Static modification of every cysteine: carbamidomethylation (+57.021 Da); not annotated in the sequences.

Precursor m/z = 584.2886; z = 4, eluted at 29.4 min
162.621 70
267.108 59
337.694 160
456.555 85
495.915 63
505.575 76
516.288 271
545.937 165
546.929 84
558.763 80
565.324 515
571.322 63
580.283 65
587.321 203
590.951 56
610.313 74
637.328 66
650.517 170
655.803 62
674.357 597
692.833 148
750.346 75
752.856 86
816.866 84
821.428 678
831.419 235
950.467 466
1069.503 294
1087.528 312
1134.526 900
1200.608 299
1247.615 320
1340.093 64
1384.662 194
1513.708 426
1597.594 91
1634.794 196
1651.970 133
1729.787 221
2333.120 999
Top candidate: RLTGHHETSN[+0.9840]IHEFSAGVANR, probability 85%
Modified residues: deamidation on N10; Chemical formula: C98H152N34O33; Monoisotopic mass: 2333.1261 Da; Explained intensity: 68%; Observed mass: 2333.125 Da; Stretches of unproven order: R1-H5, H6-E7, T8-N10, G17-R21
Peak annotations:
m/z 516.288: y5
m/z 587.321: y6
m/z 674.357: y7
m/z 821.428: y8
m/z 950.467: y9
m/z 1087.528: y10
m/z 1200.608: y11
m/z 565.324: b5
m/z 831.419: b7
m/z 1134.526: b10
m/z 1247.615: b11
m/z 1384.662: b12
m/z 692.833: b12^2
m/z 1513.708: b13
m/z 1069.503: y10-H2O
m/z 558.763: b10-H2O^2
m/z 1729.787: b15-H2O
m/z 267.108: int. HE

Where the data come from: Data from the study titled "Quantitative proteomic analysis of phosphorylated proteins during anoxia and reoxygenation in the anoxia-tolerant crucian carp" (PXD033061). Origin (species): Carassius carassius. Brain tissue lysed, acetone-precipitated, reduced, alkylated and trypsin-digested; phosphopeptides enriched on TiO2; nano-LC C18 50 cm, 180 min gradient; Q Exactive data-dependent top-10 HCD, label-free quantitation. Experimental condition: material: brain; extract: phosphopeptides (TiO2 enrichment). Cleaved with trypsin. Note that the instrument was Q Exactive.